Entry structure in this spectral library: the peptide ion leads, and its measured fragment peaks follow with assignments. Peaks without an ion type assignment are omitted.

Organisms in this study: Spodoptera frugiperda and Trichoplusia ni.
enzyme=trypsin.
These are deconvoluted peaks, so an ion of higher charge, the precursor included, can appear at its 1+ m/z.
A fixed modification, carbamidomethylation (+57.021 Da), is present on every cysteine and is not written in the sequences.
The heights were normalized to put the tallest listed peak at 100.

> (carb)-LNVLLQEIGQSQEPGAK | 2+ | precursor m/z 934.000
129.102 : 3% [a1]; 157.098 : 6% [b1];
258.109 : 5% [internal QE]; 271.140 : 66% [b2];
327.204 : 6% [internal NVL]; 342.215 : 9% [a3];
370.208 : 100% [b3]; 372.225 : 92% [y4];
483.298 : 45% [b4]; 501.268 : 5% [y5];
596.374 : 9% [b5]; 716.360 : 17% [y7];
853.477 : 6% [b7]; 901.435 : 33% [y9];
1014.526 : 19% [y10]; 1125.540 : 5% [y11-H2O];
1143.567 : 20% [y11]; 1254.592 : 6% [y12-NH3];
1271.619 : 22% [y12]; 1384.705 : 24% [y13]
P(correct): 90%